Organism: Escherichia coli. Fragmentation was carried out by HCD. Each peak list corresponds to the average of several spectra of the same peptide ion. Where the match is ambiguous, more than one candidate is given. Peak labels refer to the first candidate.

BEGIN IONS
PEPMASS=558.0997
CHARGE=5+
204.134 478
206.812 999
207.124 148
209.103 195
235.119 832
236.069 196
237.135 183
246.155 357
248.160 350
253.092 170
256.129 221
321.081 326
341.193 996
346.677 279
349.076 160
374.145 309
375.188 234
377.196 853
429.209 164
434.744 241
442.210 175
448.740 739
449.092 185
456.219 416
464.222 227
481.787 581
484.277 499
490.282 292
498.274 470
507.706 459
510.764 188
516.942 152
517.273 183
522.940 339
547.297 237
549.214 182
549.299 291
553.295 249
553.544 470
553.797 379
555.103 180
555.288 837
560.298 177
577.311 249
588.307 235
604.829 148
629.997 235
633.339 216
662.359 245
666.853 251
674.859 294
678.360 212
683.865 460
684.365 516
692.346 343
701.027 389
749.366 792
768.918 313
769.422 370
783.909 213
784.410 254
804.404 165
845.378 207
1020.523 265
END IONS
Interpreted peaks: 448.740 = b7^2+; 498.274 = b8^2+; 604.829 = b10^2+; 629.997 = b17^3+; 633.339 = b11^2+; 662.359 = b5; 674.859 = b12-18^2+; 683.865 = b12^2+; 684.365 = b12^2+ isotope; 768.918 = b14^2+; 769.422 = b14^2+ isotope
Best match: FERTKPHVNVGTIGHVDHGKTTLTAA (prob. 0.90)
Intensity explained: 18% | Bond coverage: 8 of 25 | Stretches of unproven order: F1-K5, P6-H7, N9-V10, I13-G14, H15-D17, H18-A26